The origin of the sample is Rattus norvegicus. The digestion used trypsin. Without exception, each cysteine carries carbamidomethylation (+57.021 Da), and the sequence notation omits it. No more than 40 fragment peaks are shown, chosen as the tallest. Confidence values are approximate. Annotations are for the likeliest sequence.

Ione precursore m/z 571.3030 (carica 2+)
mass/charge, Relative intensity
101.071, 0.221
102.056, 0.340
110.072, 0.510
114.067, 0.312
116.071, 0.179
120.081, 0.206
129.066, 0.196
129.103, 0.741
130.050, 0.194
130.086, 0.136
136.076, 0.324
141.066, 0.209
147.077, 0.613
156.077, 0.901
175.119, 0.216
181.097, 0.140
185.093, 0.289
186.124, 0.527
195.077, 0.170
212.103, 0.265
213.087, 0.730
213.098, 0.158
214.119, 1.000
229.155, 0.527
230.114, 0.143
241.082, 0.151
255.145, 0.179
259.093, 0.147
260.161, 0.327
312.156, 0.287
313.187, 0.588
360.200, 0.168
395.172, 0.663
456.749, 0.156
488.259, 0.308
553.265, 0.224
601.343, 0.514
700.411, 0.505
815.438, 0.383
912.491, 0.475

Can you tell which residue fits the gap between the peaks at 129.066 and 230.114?
For a gap of 101.048, the match is threonine (T), with residue mass 101.048.

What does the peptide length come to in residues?
Its length is 11 residues.

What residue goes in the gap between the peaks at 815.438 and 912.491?
For a gap of 97.053, the match is proline (P), with residue mass 97.053.

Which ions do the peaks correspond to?
101.071 [a2+], 129.066 [b2+], 175.119 [y1+], 212.103 [b3-H2O+], 230.114 [b3+], 312.156 [int(PDV)], 360.200 [y3+], 456.749 [y8++], 488.259 [y4+], 601.343 [y5+], 700.411 [y6+], 815.438 [y7+], 912.491 [y8+]

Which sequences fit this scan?
#1 GATPDVLQQGR (confident, 99%)